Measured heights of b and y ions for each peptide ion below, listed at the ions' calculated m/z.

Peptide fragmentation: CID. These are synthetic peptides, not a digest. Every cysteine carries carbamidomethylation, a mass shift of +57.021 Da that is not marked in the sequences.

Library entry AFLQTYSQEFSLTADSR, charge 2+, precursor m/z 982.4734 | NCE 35
332.197	3	b3
377.178	14	y3
448.215	18	y4
460.255	12	b4
513.249	5	y9^2
549.263	60	y5
561.303	11	b5
577.278	3	y10^2
620.794	4	y11^2
662.347	35	y6
702.326	7	y12^2
724.366	19	b6
749.379	80	y7
811.398	9	b7
816.879	21	y14^2
873.421	42	y15^2
896.447	59	y8
939.457	49	b8
946.955	17	y16^2
1025.490	31	y9
1068.500	21	b9
1153.548	33	y10
1215.568	25	b10
1240.580	100	y11
1302.600	13	b11
1403.644	39	y12
1415.684	27	b12
1504.691	47	y13
1516.732	15	b13
1587.769	13	b14
1632.750	7	y14
1702.796	10	b15
1745.834	1	y15
1789.828	4	b16

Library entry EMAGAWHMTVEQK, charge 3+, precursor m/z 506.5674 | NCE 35
147.113	1	y1
252.145	1	y4^2
261.090	1	b2
275.171	1	y2
332.127	1	b3
368.189	1	y6^2
389.149	1	b4
392.166	1	b7^2
404.214	2	y3
436.718	8	y7^2
457.686	1	b8^2
460.186	1	b5
503.282	1	y4
529.758	100	y8^2
557.744	1	b10^2
565.277	24	y9^2
593.787	43	y10^2
604.330	2	y5
622.265	1	b11^2
629.306	31	y11^2
686.295	2	b12^2
735.371	1	y6
783.324	1	b7
872.429	1	y7
914.365	1	b8
1015.412	1	b9
1243.523	1	b11

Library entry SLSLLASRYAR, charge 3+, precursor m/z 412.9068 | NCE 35
123.582	1	y2^2
175.119	1	y1
201.123	11	b2
205.113	1	y3^2
246.156	1	y2
283.164	1	y4^2
288.155	1	b3
326.680	1	y5^2
362.198	4	y6^2
401.239	1	b4
409.219	1	y3
414.751	1	b8^2
418.741	7	y7^2
475.283	4	y8^2
496.282	1	b9^2
514.324	1	b5
518.799	100	y9^2
531.801	1	b10^2
565.320	1	y4
575.341	1	y10^2
585.361	1	b6
652.353	1	y5
672.393	1	b7
723.390	1	y6
828.494	1	b8
836.474	1	y7

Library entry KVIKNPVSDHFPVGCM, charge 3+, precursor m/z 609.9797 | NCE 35
228.171	1	b2
235.178	1	b4^2
292.200	3	b5^2
310.089	6	y2
341.255	4	b3
367.110	7	y3
390.261	4	b7^2
424.183	1	y7^2
433.777	1	b8^2
466.179	2	y4
469.350	7	b4
491.290	3	b9^2
559.819	5	b10^2
563.232	11	y5
574.747	4	y10^2
583.393	8	b5
623.273	2	y11^2
633.354	22	b11^2
680.295	1	y12^2
680.445	1	b6
681.880	7	b12^2
710.300	3	y6
731.414	77	b13^2
744.342	1	y13^2
759.925	44	b14^2
779.514	1	b7
800.884	10	y14^2
839.940	100	b15^2
847.359	2	y7
850.418	28	y15^2
866.546	1	b8
962.386	1	y8
981.573	1	b9
1049.418	7	y9
1118.632	1	b10
1148.486	1	y10
1245.539	1	y11
1265.700	1	b11

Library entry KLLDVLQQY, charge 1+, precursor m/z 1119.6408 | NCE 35
310.140	1	y2
355.270	4	b3
438.198	4	y3
470.297	15	b4
551.282	10	y4
569.366	35	b5
650.351	6	y5
682.450	48	b6
765.378	5	y6
810.508	66	b7
878.462	3	y7
938.567	100	b8
991.546	4	y8

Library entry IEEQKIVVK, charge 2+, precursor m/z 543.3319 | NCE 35
243.134	39	b2
246.181	15	y2
293.718	1	y5^2
345.250	18	y3
357.747	3	y6^2
371.211	1	b6^2
372.177	11	b3
420.745	2	b7^2
422.269	32	y7^2
458.334	25	y4
470.279	9	b8^2
486.790	90	y8^2
500.235	12	b4
586.429	20	y5
628.330	9	b5
714.487	36	y6
741.414	17	b6
840.483	38	b7
843.530	100	y7
939.551	65	b8
972.572	10	y8

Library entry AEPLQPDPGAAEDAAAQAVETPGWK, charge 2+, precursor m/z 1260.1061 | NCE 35
390.214	1	y3
411.224	1	b4
487.266	12	y4
539.282	10	b5
588.314	7	y5
636.335	1	b6
672.333	1	y13^2
717.357	6	y6
751.362	5	b7
807.892	1	y16^2
816.425	5	y7
836.402	1	y17^2
848.415	1	b8
887.462	9	y8
905.436	1	b9
942.442	1	y19^2
976.473	4	b10
990.969	18	y20^2
1015.521	4	y9
1047.510	2	b11
1086.558	8	y10
1111.540	1	y22^2
1157.595	5	y11
1160.066	100	y23^2
1176.553	2	b12
1224.588	1	y24^2
1228.632	14	y12
1291.580	2	b13
1343.659	5	y13
1362.617	2	b14
1433.654	4	b15
1472.702	4	y14
1504.691	3	b16
1543.739	7	y15
1614.776	2	y16
1632.750	4	b17
1671.797	1	y17
1703.787	2	b18
1768.850	35	y18
1802.856	5	b19
1883.877	1	y19
1931.898	3	b20
1980.930	32	y20

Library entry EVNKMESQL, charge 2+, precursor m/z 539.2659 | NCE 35
229.118	12	b2
236.132	1	b4^2
260.160	13	y2
343.161	3	b3
347.193	100	y3
366.173	1	b6^2
368.189	1	y6^2
409.689	14	b7^2
425.210	7	y7^2
471.256	9	b4
473.719	71	b8^2
476.235	36	y4
602.297	8	b5
607.276	28	y5
731.339	47	b6
735.371	15	y6
818.371	14	b7
849.413	39	y7
946.430	14	b8
948.482	3	y8

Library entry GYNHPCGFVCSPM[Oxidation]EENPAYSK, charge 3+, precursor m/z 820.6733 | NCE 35
234.145	2	y2
236.601	1	b4^2
283.153	1	y5^2
285.127	1	b5^2
335.135	1	b3
340.174	1	y6^2
365.142	1	b6^2
393.653	1	b7^2
397.208	13	y3
404.695	1	y7^2
467.187	3	b8^2
468.245	2	y4
469.217	1	y8^2
472.194	3	b4
516.721	7	b9^2
542.734	4	y9^2
565.298	25	y5
569.247	1	b5
591.261	100	y10^2
596.737	12	b10^2
634.777	44	y11^2
640.253	22	b11^2
679.341	21	y6
688.779	4	b12^2
714.792	27	y12^2
729.277	2	b6
762.297	13	b13^2
764.326	11	y13^2
786.299	5	b7
808.384	18	y7
837.861	1	y14^2
866.371	1	y15^2
891.339	21	b15^2
933.367	16	b8
937.426	18	y8
946.387	2	y16^2
948.361	39	b16^2
994.913	5	y17^2
996.887	2	b17^2
1032.406	82	b18^2
1032.436	82	b9
1063.442	1	y18^2
1084.462	7	y9
1113.938	70	b19^2
1120.464	2	y19^2
1157.453	13	b20^2
1181.514	50	y10
1192.466	26	b10
1201.996	1	y20^2
1268.546	20	y11
1279.498	49	b11
1376.551	1	b12
1428.577	4	y12
1527.645	1	y13
1652.629	1	b14
1895.715	1	b16

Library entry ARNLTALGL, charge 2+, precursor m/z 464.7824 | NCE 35
132.102	1	y1
189.123	44	y2
228.140	2	b4^2
228.146	2	b2
302.207	19	y3
314.182	1	b6^2
342.188	1	b3
370.724	15	b7^2
373.245	11	y4
399.235	34	b8^2
429.264	1	y8^2
455.272	1	b4
474.292	5	y5
556.320	16	b5
587.376	1	y6
627.357	31	b6
701.419	2	y7
740.441	100	b7
797.463	27	b8
857.520	1	y8

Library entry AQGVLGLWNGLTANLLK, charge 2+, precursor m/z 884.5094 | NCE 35
257.124	1	b3
260.197	1	y2
356.193	5	b4
373.281	3	y3
415.261	1	y8^2
469.277	6	b5
472.282	1	y9^2
487.324	12	y4
526.298	3	b6
558.361	10	y5
565.322	1	y10^2
621.864	6	y11^2
639.382	13	b7
650.375	1	y12^2
659.409	25	y6
756.451	2	y14^2
772.493	6	y7
825.462	12	b8
829.514	32	y8
848.991	1	y16^2
939.505	7	b9
943.557	52	y9
996.526	2	b10
1109.610	8	b11
1129.636	100	y10
1210.658	4	b12
1242.720	19	y11
1281.695	6	b13
1299.742	79	y12
1395.738	5	b14
1412.826	39	y13
1508.822	3	b15
1511.894	1	y14
1568.916	4	y15
1621.906	4	b16

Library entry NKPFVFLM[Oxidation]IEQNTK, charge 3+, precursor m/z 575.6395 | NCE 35
170.603	1	b3^2
243.145	10	b2
244.137	2	b4^2
248.160	4	y2
310.156	1	y5^2
340.198	1	b3
362.203	11	y3
366.698	21	y6^2
367.205	21	b6^2
423.747	18	b7^2
440.216	26	y7^2
487.266	6	b4
490.262	26	y4
496.758	17	y8^2
553.807	26	b9^2
570.292	1	y9^2
586.335	18	b5
618.328	17	b10^2
619.305	100	y5
682.358	22	b11^2
693.360	2	y11^2
732.389	60	y6
733.403	72	b6
739.379	17	b12^2
741.887	69	y12^2
789.903	33	b13^2
805.934	1	y13^2
846.487	17	b7
879.424	33	y7
992.508	4	y8
993.523	17	b8
1106.607	1	b9
1139.577	1	y9
1235.649	1	b10
1238.645	1	y10
1385.713	1	y11

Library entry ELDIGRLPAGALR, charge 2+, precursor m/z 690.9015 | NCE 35
243.134	1	b2
288.203	1	y2
292.679	1	y6^2
349.221	1	y7^2
358.161	3	b3
359.240	1	y3
399.229	1	b7^2
416.262	2	y4
427.272	2	y8^2
455.783	3	y9^2
471.245	1	b4
483.274	1	b9^2
487.299	2	y5
511.785	2	b10^2
512.325	100	y10^2
528.266	2	b5
547.304	2	b11^2
569.838	4	y11^2
584.352	14	y6
603.846	2	b12^2
626.380	24	y12^2
684.367	3	b6
697.436	5	y7
797.452	3	b7
853.537	1	y8
894.504	5	b8
910.558	1	y9
965.541	1	b9
1022.563	1	b10
1023.642	1	y10
1093.600	2	b11
1138.669	1	y11
1206.684	6	b12
1251.753	1	y12

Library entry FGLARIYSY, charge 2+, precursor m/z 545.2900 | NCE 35
182.081	23	y1
205.097	10	b2
269.113	57	y2
273.163	5	b5^2
318.181	10	b3
329.705	1	b6^2
351.184	1	y5^2
389.218	6	b4
411.237	3	b7^2
432.177	18	y3
443.245	13	y7^2
454.753	17	b8^2
471.756	1	y8^2
545.261	1	y4
545.319	1	b5
658.404	35	b6
701.362	19	y5
772.399	38	y6
821.467	100	b7
885.483	17	y7
908.499	45	b8
942.504	11	y8